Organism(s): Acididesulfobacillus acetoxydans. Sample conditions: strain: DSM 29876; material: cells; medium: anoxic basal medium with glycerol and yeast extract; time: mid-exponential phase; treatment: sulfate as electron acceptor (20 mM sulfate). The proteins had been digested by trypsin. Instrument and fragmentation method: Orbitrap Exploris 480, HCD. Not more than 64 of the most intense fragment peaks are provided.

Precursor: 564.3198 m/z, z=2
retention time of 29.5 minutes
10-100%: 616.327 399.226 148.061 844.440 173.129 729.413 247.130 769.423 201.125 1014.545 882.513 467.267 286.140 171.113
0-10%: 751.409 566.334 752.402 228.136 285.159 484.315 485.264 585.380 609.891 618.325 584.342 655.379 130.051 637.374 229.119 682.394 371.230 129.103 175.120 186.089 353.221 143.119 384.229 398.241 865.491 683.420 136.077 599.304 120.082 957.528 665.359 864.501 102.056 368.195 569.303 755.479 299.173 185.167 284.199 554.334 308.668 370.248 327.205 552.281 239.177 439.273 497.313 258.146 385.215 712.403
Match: LGLDIPMNVR (0.99)
Modified residues: none
Molecular formula: C49H86N14O14S
Precursor error: +7.2 ppm
Matched intensity: 42%
Cleavages seen: 6 of 9
From protein: DNA-directed RNA polymerase subunit beta (rpoB, A0A8S0VVU2)
Position in protein: 277-286
Species: Acididesulfobacillus acetoxydans
Measured neutral mass: 1126.625 Da
Order not fixed by the main ion series: P6-V9
Annotated peaks: 143.119 is a2; 171.113 is b2; 175.120 is y1; 284.199 is b3; 286.140 is int GLD; 308.668 is y5^2; 371.230 is a4; 399.226 is b4; 599.304 is y5-NH3; 616.327 is y5; 729.413 is y6; 844.440 is y7; 957.528 is y8; 1014.545 is y9